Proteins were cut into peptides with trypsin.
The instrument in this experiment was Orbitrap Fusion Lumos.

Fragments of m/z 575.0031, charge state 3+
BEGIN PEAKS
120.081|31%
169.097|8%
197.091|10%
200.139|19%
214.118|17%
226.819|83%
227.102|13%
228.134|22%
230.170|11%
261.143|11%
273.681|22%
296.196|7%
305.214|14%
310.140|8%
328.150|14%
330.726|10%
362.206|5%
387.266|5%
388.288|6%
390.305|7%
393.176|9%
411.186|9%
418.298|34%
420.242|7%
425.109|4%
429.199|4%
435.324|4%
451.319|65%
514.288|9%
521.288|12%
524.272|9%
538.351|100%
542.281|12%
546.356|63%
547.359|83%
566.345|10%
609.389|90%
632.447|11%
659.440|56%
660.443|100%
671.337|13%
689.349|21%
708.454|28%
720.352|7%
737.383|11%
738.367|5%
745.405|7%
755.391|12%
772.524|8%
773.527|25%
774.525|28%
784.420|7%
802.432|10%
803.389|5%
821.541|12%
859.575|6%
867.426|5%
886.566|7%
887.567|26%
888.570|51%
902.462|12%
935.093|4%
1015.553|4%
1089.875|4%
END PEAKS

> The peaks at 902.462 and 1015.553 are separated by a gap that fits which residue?
Difference 113.091, in line with leucine or isoleucine (L/I) (residue mass 113.084).

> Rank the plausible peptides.
VNPETTLFLVASK(tmtpro), secure

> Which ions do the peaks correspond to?
F immonium	120.081
b2-NH3	197.091
b2	214.118
y3-H2O(2+)	296.196
cleaved tag	305.214
PET-H2O internal	310.140
PET internal	328.150
TLF internal	362.206
PETT internal	429.199
y1	451.319
y2	538.351
PETTL internal	542.281
y3	609.389
PETTLF internal	689.349
y4	708.454
b7-H2O	737.383
b7-NH3	738.367
b7	755.391
y5	821.541
b8	902.462
b9	1015.553

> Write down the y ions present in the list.
y1, y2, y3, y4 and y5.

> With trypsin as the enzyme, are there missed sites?
Missed sites: 0.

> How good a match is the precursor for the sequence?
The calculated m/z comes out at 575.0036, for an error of -0.8 ppm.

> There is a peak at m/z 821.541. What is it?
Peak m/z 821.541 -> y5: the last 5 residues (LVASK), charge 1+.